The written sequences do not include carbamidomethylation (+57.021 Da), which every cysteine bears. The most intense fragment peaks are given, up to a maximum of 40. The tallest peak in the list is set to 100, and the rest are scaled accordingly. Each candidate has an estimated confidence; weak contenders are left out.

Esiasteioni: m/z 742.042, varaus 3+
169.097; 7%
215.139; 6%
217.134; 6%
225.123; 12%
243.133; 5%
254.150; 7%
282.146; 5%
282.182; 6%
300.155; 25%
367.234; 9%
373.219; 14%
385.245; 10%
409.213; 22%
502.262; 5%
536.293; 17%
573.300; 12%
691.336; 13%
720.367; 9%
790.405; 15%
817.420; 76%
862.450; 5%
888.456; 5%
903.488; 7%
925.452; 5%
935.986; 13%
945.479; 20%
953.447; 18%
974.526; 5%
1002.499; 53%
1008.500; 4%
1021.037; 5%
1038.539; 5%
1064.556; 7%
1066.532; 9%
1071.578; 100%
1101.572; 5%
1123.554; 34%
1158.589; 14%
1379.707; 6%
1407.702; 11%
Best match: FRDQFTSALGVGGAPFAEPTR (confidence 0.99)
Elemental formula: C100H150N28O30
Calculated monoisotopic mass: 2223.1073 Da
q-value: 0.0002
From protein: Polyhydroxyalkanoate synthesis repressor PhaR (phaR, A0ABX6EFH4)
Order not fixed by the main ion series: F1-A8, P19-R21
Matched peaks:
169.097: int(AP)
373.219: y3
409.213: y7^2
502.262: y4
573.300: y5
720.367: y6
817.420: y7
888.456: y8
925.452: a8
945.479: y9
953.447: b8
1002.499: y10
1038.539: a9
1066.532: b9
1101.572: y11
1123.554: b10
1158.589: y12
1379.707: a14
1407.702: b14

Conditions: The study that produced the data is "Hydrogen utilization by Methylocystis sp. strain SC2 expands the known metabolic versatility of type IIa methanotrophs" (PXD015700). This one is from Methylocystis hydrogenophila. Sample details: strain: SC2; material: cells. Digestion protease: trypsin. Instrument | Q Exactive.